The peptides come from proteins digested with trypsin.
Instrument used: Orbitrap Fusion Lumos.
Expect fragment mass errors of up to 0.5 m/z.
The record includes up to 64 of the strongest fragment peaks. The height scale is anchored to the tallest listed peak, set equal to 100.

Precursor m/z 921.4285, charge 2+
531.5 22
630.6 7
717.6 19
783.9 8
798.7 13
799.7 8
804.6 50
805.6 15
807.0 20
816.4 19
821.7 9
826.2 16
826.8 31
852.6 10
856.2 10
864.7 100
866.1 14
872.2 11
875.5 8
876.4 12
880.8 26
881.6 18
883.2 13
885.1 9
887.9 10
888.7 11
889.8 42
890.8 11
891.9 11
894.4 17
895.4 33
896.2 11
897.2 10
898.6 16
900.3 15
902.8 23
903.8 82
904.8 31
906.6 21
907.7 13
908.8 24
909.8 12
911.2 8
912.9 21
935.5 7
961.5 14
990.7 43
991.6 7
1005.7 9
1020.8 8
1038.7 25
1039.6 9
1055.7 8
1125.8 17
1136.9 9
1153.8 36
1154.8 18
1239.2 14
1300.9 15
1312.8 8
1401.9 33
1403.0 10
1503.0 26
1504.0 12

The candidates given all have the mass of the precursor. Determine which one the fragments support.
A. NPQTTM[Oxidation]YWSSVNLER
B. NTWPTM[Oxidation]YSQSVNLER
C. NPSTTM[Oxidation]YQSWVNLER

Answer: A
Counting the matched b and y ions gives 14 for A, 5 for B and 5 for C.

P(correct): 0.99
Ions assigned: 531.5 y4 | 630.6 y5 | 717.6 y6 | 804.6 y7 | 805.6 y7 isotope | 852.6 b7 | 864.7 y14++ | 912.9 precursor-H2O++ | 990.7 y8 | 991.6 y8 isotope | 1038.7 b8 | 1039.6 b8 isotope | 1153.8 y9 | 1154.8 y9 isotope | 1300.9 y10 | 1401.9 y11 | 1403.0 y11 isotope